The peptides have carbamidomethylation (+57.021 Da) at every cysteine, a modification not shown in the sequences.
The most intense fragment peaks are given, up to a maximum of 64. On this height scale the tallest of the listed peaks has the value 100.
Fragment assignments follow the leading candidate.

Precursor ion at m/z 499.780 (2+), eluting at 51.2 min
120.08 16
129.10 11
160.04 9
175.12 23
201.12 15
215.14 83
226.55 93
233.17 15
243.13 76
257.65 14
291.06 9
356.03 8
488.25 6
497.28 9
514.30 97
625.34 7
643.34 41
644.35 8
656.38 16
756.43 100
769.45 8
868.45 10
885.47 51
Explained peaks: 175.12 = y1+, 215.14 = a2+, 243.13 = b2+, 257.65 = y4++, 497.28 = y4-NH3+, 514.30 = y4+, 643.34 = y5+, 756.43 = y6+, 885.47 = y7+
Candidates, best first:
* IEIEPLER [0.99]
Modified residues: none; Matched intensity: 68%; Order not fixed by the main ion series: P5-E7

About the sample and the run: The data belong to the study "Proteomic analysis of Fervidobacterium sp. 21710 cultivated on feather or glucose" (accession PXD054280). Sample conditions: organism: Fervidobacterium sp; strain: DSM 21710; genome: CP126500. Peptides were generated by digestion with trypsin. Spectra were acquired on Orbitrap Exploris 480.